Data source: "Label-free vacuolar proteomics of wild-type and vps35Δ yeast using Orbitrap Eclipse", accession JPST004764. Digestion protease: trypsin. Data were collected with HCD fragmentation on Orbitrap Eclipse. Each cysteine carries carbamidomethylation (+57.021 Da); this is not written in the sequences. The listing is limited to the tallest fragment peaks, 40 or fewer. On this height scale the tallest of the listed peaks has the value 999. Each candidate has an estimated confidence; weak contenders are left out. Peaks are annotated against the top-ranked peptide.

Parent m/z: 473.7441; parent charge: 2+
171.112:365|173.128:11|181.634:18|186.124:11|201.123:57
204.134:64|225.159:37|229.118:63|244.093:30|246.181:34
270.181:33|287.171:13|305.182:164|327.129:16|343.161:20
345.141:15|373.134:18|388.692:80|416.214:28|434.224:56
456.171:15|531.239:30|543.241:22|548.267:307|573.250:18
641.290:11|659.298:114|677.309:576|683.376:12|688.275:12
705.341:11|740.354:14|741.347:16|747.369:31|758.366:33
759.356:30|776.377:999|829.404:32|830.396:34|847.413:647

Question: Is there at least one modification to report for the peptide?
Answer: No.

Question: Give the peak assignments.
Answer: 204.134 -> y2 +GK, 305.182 -> y3 +T, 434.224 -> y4 +E, 548.267 -> y5 +N, 677.309 -> y6 +E, 776.377 -> y7 +V, 388.692 -> y7 2+, 847.413 -> y8 +A, 171.112 -> b2 +VA, 270.181 -> b3 +V, 186.124 -> y2-H2O, 287.171 -> y3-H2O, 416.214 -> y4-H2O, 531.239 -> y5-NH3, 659.298 -> y6-H2O, 758.366 -> y7-H2O, 759.356 -> y7-NH3, 829.404 -> y8-H2O, 830.396 -> y8-NH3, 201.123 -> internal VE-CO, 229.118 -> internal VE, 244.093 -> internal EN, 327.129 -> internal NET-H2O, 343.161 -> internal VEN, 345.141 -> internal NET, 373.134 -> internal ENE

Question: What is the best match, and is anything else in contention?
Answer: VAVENETGK, high, 99%